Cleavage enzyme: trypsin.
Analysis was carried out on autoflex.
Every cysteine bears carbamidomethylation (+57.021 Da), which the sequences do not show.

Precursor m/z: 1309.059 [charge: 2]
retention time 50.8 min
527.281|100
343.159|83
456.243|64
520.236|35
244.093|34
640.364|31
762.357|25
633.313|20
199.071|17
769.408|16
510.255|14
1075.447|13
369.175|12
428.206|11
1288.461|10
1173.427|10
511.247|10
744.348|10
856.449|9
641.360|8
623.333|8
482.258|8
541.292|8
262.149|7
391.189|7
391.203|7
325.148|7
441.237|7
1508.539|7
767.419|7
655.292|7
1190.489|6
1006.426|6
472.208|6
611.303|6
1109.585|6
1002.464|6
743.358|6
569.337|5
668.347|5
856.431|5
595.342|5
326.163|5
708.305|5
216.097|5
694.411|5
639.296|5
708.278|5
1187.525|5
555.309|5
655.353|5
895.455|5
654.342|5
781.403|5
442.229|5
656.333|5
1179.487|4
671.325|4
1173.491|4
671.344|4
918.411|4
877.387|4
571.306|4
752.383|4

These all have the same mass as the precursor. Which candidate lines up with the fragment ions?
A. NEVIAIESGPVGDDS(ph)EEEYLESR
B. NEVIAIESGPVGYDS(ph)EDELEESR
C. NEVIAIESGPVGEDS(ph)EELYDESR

Result: B, NEVIAIESGPVGYDS(ph)EDELEESR. Count of matched b and y ions: 12 for A, 19 for B and 12 for C.

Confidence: 99%
Interpreted peaks:
a2 216.097
b2 244.093
y2 262.149
b3-H2O 325.148
b3 343.159
y3 391.189
b4 456.243
b5-NH3 510.255
y4 520.236
b5 527.281
b6-NH3 623.333
y5 633.313
b6 640.364
y6-H2O 744.348
b7-NH3 752.383
y6 762.357
b7 769.408
b8 856.449
y7 877.387
b9-H2O 895.455
y8 1006.426
y9-H3PO4 1075.447
b11 1109.585
y9 1173.427
y21++ 1187.525
y10-H3PO4 1190.489
y10 1288.461
y12 1508.539